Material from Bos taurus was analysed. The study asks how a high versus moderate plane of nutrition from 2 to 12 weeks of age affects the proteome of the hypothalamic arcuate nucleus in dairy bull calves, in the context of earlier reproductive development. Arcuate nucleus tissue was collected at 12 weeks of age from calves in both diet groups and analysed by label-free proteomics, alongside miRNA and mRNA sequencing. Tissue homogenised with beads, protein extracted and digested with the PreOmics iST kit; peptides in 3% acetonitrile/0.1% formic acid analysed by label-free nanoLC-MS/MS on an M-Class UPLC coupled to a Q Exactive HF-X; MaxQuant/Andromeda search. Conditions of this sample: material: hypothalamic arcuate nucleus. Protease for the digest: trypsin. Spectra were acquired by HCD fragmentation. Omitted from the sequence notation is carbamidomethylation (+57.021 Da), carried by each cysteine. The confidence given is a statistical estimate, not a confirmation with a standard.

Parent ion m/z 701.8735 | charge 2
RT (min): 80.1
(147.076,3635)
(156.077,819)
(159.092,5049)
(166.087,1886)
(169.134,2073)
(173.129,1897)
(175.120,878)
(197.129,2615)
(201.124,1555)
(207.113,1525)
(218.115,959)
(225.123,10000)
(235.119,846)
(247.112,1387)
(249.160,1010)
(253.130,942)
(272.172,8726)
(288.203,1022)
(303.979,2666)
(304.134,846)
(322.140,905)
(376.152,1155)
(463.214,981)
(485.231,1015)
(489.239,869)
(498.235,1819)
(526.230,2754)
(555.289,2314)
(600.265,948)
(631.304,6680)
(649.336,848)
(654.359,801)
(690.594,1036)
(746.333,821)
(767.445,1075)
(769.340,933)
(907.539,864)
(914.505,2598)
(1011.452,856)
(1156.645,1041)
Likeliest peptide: VM(ox)EIFLVPADPR - very strong, 99%
Mods: oxidation on M2
Calculated mass: 1401.7326 Da
Error: -0.1 ppm
Protein: Ubiquitin carboxyl-terminal hydrolase 4 (USP4, A6QR55)
Neutral mass: 1401.732 Da
What each peak is: 272.172 -> y2; 914.505 -> y8; 555.289 -> y5; 247.112 -> b2; 376.152 -> b3; 767.445 -> y7; 1156.645 -> y10; 175.120 -> y1; 489.239 -> b4; 654.359 -> y6